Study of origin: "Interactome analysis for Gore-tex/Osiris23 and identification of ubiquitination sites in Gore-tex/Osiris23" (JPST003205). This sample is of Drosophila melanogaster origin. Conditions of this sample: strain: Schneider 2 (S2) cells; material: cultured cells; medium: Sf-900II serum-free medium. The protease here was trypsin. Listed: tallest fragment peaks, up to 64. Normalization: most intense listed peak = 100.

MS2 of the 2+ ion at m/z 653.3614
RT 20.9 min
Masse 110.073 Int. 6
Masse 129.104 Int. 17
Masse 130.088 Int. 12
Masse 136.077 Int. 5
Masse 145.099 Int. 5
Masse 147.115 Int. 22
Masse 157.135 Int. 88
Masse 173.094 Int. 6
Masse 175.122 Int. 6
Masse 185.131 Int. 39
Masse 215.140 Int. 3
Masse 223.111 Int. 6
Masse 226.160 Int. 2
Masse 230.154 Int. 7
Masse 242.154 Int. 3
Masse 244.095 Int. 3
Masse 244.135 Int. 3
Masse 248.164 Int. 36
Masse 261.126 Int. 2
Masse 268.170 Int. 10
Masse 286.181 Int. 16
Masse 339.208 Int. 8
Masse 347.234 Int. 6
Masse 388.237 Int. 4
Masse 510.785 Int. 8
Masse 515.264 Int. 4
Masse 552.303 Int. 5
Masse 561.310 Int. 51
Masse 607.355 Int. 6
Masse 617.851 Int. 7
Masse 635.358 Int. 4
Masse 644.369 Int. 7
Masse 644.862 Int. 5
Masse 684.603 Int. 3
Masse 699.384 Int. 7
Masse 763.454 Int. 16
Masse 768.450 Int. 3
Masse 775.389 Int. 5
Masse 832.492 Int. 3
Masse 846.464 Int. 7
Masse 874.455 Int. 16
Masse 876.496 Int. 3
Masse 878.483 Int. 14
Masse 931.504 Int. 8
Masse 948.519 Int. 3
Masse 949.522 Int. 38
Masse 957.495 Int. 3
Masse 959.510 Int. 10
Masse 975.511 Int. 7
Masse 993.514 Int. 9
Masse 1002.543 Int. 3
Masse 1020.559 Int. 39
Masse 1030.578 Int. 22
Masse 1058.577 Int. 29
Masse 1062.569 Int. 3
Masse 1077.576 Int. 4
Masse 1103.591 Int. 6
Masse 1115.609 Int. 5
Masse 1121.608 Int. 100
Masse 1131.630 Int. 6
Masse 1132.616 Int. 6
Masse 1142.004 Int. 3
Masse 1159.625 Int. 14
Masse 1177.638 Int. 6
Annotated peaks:
- 147.12: y1
- 248.16: y2
- 347.23: y3
- 607.36: y5
- 763.45: y6
- 878.48: y7
- 949.52: y8
- 1020.56: y9
- 510.79: y9²⁺
- 1121.61: y10
- 561.31: y10²⁺
- 617.85: y11²⁺
- 185.13: b2
- 286.18: b3
- 699.38: b7
- 959.51: b9
- 1058.58: b10
- 1159.63: b11
- 129.10: y1-H2O
- 130.09: y1-NH3
- 230.15: y2-H2O
- 931.50: y8-H2O
- 1002.54: y9-H2O
- 1103.59: y10-H2O
- 552.30: y10-H2O²⁺
- 268.17: b3-H2O
- 339.21: b4-H2O
- 157.14: a2
- 1030.58: a10
- 1131.63: a11
- 644.37: parent-H2O²⁺
- 644.86: parent-NH3²⁺
- 145.10: internal TA-CO
- 173.09: internal TA
- 215.14: internal IT
- 244.14: internal TAA
- 261.13: internal PY
- 136.08: Imm-Y
Top hit: AITAADRPYVTK [99%]
Modifications: none; Chemical formula: C58H96N16O18; Monoisotopic mass: 1304.7089 Da; Bond coverage: 10 of 11; Protein: Spectrin alpha chain (alpha-Spec, P13395); Residues: 2357-2368; Protein's organism: Drosophila melanogaster; Measured neutral mass: 1304.708 Da; Residues the ladder does not order: P8-Y9